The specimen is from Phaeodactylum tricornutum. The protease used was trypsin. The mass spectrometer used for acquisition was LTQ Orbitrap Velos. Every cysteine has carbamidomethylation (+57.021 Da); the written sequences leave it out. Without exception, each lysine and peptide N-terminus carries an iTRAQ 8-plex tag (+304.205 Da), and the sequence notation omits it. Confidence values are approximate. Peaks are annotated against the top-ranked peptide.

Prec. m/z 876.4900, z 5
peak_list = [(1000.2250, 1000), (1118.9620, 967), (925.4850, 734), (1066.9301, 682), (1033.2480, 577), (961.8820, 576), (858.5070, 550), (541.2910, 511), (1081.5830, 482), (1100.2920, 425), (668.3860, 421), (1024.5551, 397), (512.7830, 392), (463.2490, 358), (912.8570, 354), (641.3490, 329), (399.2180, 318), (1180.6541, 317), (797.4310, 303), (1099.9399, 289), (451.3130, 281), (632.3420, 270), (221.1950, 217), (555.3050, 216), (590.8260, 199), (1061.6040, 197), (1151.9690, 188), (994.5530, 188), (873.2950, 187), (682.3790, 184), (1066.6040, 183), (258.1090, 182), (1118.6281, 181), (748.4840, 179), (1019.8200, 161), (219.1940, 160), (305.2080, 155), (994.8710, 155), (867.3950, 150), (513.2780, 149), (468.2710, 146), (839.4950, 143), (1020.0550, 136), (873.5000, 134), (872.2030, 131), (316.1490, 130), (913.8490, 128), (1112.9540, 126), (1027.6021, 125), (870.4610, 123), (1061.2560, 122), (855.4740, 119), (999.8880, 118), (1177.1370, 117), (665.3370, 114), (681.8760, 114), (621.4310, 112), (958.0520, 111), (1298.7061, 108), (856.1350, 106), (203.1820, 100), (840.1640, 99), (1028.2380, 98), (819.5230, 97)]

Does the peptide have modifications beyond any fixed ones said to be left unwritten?
No, none to report.

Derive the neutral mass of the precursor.
Computed: 4377.414 Da. Method: (m/z − 1.00728) × 5.

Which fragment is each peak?
  451.3130 y1 +K
  748.4840 y4 +PTV
  819.5230 y5 +A
  839.4950 y15(3+)
  858.5070 y16(3+) +G
  912.8570 y17(3+) +Y
  961.8820 y18(3+) +F
  1000.2250 y19(3+) +D
  1033.2480 y20(3+) +V
  1066.9301 y21(3+) +T
  1099.9399 y22(3+) +V
  1118.9620 y23(3+) +G
  1151.9690 y24(3+) +V
  468.2710 b1 +Y
  555.3050 b2 +S
  668.3860 b3 +I
  797.4310 b4 +E
  925.4850 b5 +Q
  1024.5551 b6 +V
  1081.5830 b7 +G
  1180.6541 b8 +V
  258.1090 internal EQ
  316.1490 internal TVD

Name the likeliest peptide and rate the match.
YSIEQVGVTVDFYGGKLNGQTFKDAPTVK
Chance of being right: 0.99
Other contenders: nothing close

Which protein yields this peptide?
Photosystem II CP47 reaction center protein (psbB, A0A6B9XNA4), residues 390 to 418.

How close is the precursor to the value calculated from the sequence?
By calculation the m/z is 876.4932, which means an error of -3.6 ppm.

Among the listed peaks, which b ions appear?
b1, b2, b3, b4, b5, b6, b7 and b8.